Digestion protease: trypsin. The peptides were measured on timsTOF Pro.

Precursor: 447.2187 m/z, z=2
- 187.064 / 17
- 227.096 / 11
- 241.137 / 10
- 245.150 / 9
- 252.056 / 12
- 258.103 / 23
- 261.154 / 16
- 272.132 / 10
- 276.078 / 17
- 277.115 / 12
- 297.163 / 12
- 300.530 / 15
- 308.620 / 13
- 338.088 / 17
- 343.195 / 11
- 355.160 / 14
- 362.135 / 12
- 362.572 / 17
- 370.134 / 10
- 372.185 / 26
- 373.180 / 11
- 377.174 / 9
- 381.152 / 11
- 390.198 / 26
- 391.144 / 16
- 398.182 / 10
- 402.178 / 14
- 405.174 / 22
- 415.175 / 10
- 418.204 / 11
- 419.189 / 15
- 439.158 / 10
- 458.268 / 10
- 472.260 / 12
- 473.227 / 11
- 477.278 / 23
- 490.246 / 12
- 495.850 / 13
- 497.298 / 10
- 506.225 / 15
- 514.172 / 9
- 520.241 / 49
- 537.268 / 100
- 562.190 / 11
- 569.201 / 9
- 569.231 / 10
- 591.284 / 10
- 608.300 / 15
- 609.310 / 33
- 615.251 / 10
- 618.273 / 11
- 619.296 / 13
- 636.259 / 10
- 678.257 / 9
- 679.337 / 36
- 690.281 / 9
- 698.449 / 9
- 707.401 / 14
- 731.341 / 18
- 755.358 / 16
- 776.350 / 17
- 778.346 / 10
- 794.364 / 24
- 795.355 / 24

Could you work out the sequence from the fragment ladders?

From precursor m/z 447.2187 and charge 2+, the neutral mass comes to 892.423 Da.

y ladder, starting at 19.018 for water plus a proton, read from the C-terminus:
y2 261.154: +242.136 = maybe E + L/I, or K + N; order not shown
y3 390.198: +129.044 = E
y4 537.268: +147.070 = F
y5 608.300: +71.032 = A
y6 679.337: +71.037 = A
y7 794.364: +115.027 = D
End of the y ladder to MH+: 99.07 = V

Combined: VDAAFE<242.136>. These steps give only the mass of each gap.

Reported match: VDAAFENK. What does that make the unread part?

242.136 = NK (calculated 242.138)
Peptide mass: 892.429 Da (calculated).

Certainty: confident, 99%
Fragment annotation: 261.154 = y2; 372.185 = y3-H2O; 390.198 = y3; 405.174 = internal-DAAF; 419.189 = internal-AAFE; 520.241 = y4-NH3; 537.268 = y4; 608.300 = y5; 679.337 = y6; 776.350 = y7-H2O; 794.364 = y7